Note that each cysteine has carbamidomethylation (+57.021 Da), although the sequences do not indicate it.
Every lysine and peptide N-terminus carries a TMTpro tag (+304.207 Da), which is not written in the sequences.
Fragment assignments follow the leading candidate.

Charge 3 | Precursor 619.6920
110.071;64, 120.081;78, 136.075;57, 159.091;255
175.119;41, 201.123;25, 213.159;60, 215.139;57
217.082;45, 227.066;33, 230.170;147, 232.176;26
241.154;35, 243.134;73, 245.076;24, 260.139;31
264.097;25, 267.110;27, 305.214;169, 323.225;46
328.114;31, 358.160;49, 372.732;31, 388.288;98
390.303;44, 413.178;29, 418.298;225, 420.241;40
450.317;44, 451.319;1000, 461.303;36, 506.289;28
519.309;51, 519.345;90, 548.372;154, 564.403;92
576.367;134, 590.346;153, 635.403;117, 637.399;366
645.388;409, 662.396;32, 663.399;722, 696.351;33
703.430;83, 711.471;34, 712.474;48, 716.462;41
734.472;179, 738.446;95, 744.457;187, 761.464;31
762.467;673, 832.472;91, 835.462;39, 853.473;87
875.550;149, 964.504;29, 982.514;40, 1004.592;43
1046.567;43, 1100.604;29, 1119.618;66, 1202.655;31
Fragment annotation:
m/z 451.319: y1+
m/z 637.399: y2+
m/z 738.446: y3+
m/z 853.473: y4+
m/z 982.514: y5+
m/z 418.298: b1+
m/z 519.345: b2+
m/z 576.367: b3+
m/z 663.399: b4+
m/z 762.467: b5+
m/z 875.550: b6+
m/z 1004.592: b7+
m/z 1119.618: b8+
m/z 835.462: y4-H2O+
m/z 964.504: y5-H2O+
m/z 645.388: b4-H2O+
m/z 744.457: b5-H2O+
m/z 1202.655: b9-H2O+
m/z 390.303: a1+
m/z 548.372: a3+
m/z 635.403: a4+
m/z 734.472: a5+
m/z 213.159: internal VL
m/z 215.139: internal LE-CO
m/z 217.082: internal DT
m/z 227.066: internal ED-H2O
m/z 243.134: internal LE
m/z 245.076: internal ED
m/z 358.160: internal LED
m/z 159.091: immonium W
m/z 305.214: whole tag
Top hit: LTGSVLEDTWK - very high
Mods: only the fixed ones | Chemical formula: C72[13C]14H139N15[15N]4O25 | Precursor error: +0.1 ppm | Matched intensity: 77% | Bond coverage: 10 of 10 | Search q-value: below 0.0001 | Protein's organism: Mus musculus | Observed mass: 1856.054 Da | Order taken from the database: none

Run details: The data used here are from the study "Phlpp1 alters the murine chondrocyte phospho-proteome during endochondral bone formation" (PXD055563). The sample analysed here came from Mus musculus. The sample: material: chondrocytes; extract: total protein (unenriched); fraction: 09. Protease: trypsin. Mass spectrometer: Orbitrap Fusion Lumos.